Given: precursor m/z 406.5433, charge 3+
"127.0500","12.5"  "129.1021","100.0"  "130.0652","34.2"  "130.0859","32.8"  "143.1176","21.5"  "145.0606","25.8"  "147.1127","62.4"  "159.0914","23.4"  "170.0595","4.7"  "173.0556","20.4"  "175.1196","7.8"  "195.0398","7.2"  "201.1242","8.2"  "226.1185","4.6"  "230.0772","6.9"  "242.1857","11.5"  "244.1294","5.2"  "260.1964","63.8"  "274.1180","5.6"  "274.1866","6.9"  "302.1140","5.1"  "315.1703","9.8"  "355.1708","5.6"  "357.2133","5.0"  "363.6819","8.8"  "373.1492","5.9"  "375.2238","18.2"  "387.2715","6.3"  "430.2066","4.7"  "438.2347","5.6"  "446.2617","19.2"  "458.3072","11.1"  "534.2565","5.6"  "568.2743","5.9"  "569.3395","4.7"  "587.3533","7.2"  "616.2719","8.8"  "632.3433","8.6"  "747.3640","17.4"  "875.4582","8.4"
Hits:
  DGGIKDWADLK, probability 0.99
Elemental formula: C54H84N14O18
Calculated mass: 1216.6088 Da
Mass error: -0.6 ppm
Share of listed intensity explained: 72%
Bonds covered: 9 of 10
Organism: Cupriavidus metallidurans
Order not fixed by the main ion series: D1-G2
Fragment matches: 129.1021 is y1-H2O, 130.0859 is y1-NH3, 145.0606 is a2, 147.1127 is y1, 159.0914 is immonium W, 173.0556 is b2, 230.0772 is b3, 242.1857 is y2-H2O, 244.1294 is int KD, 260.1964 is y2, 274.1180 is int DW-CO, 302.1140 is int DW, 357.2133 is y3-H2O, 373.1492 is int DWA, 375.2238 is y3, 430.2066 is int KDW, 438.2347 is y7^2, 446.2617 is y4, 568.2743 is b6-H2O, 632.3433 is y5, 747.3640 is y6, 875.4582 is y7
Likely interfering peptide: KFEEVEALVR (3+, m/z 407.23): 175.1196 is y1, 274.1866 is y2, 387.2715 is y3, 458.3072 is y4, 534.2565 is b4, 587.3533 is y5

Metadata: Organism of origin: Cupriavidus metallidurans CH34. The sample: medium: Tris-buffered mineral salt medium with sodium gluconate. The peptides come from proteins digested with trypsin. For these measurements the instrument was Orbitrap Exploris 480 and fragmentation was done by HCD.